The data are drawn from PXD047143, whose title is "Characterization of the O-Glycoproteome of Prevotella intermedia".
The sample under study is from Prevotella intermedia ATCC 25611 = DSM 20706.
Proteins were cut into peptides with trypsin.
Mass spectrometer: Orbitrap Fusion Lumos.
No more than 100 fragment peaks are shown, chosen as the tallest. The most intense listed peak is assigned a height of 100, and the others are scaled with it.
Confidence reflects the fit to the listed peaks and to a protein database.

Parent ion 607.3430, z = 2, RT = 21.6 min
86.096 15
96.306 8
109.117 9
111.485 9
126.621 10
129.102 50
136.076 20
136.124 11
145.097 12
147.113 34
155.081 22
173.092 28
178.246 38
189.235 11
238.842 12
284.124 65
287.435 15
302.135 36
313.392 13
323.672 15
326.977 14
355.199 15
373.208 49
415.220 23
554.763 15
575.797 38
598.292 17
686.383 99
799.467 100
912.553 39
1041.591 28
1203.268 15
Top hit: ATELLGQKPEK, probability 0.99
Bond coverage: 6 of 10
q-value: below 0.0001
Peak labels: 147.11 y1 | 373.21 y3 | 686.38 y6 | 799.47 y7 | 912.55 y8 | 1041.59 y9 | 173.09 b2 | 302.14 b3 | 415.22 b4 | 129.10 y1-18 | 355.20 y3-18 | 155.08 b2-18 | 284.12 b3-18 | 145.10 a2 | 86.10 immonium L/I